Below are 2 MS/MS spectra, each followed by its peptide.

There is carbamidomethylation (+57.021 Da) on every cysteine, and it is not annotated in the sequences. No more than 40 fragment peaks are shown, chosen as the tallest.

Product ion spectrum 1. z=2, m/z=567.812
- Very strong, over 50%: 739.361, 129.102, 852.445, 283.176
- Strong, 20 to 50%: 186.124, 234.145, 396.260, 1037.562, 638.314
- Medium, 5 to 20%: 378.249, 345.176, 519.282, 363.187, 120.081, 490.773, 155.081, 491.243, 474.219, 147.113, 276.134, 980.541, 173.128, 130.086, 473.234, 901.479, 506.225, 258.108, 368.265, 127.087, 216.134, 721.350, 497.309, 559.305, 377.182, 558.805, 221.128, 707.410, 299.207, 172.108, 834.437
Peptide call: PGKITFQESK (high, 99%)
PTMs: none
Explained peaks: 120.08 imm. F | 127.09 a2 | 129.10 y1-H2O | 130.09 y1-NH3 | 147.11 y1 | 155.08 b2 | 186.12 internal GK | 216.13 y2-H2O | 234.15 y2 | 258.11 internal QE | 276.13 internal FQ | 283.18 b3 | 299.21 internal GKI | 345.18 y3-H2O | 363.19 y3 | 368.27 a4 | 377.18 internal TFQ | 378.25 b4-H2O | 396.26 b4 | 473.23 y4-H2O | 474.22 y4-NH3 | 490.77 y8++ | 491.24 y4 | 497.31 b5 | 506.23 internal TFQE | 519.28 y9++ | 558.81 parent-H2O++ | 559.31 parent-H2O++ iso1 | 638.31 y5 | 721.35 y6-H2O | 739.36 y6 | 834.44 y7-H2O | 852.45 y7 | 901.48 b8 | 980.54 y8 | 1037.56 y9

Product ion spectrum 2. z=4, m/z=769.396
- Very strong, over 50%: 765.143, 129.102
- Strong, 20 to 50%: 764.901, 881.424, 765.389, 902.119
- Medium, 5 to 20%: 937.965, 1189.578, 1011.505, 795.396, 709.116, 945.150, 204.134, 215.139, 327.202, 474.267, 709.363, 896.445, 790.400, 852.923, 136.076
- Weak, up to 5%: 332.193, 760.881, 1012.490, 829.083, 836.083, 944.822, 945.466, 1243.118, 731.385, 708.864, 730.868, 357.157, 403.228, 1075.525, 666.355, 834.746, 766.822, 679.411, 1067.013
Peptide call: ELKPTKPMQFLGDEETVRKAMEAVAAQG (fairly high, 90%)
PTMs: none
Explained peaks: 215.14 a2 | 327.20 internal KPT | 357.16 internal PMQ | 666.36 y13++ | 679.41 b6-H2O | 708.86 y26++++ | 709.12 y26++++ iso1 | 709.36 y26++++ iso2 | 730.87 y14++ | 764.90 parent-H2O++++ | 765.14 parent-NH3++++ | 765.39 parent-NH3++++ iso1 | 795.40 y15++ | 836.08 y23+++ | 852.92 y16++ | 881.42 y17++ | 902.12 y25+++ | 937.97 y18++ | 944.82 y26+++ | 945.15 y26+++ iso1 | 1011.51 y19++ | 1067.01 y20-NH3++ | 1075.53 y20++ | 1189.58 y22++

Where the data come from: Derived from Homo sapiens. Fragmentation was carried out by HCD.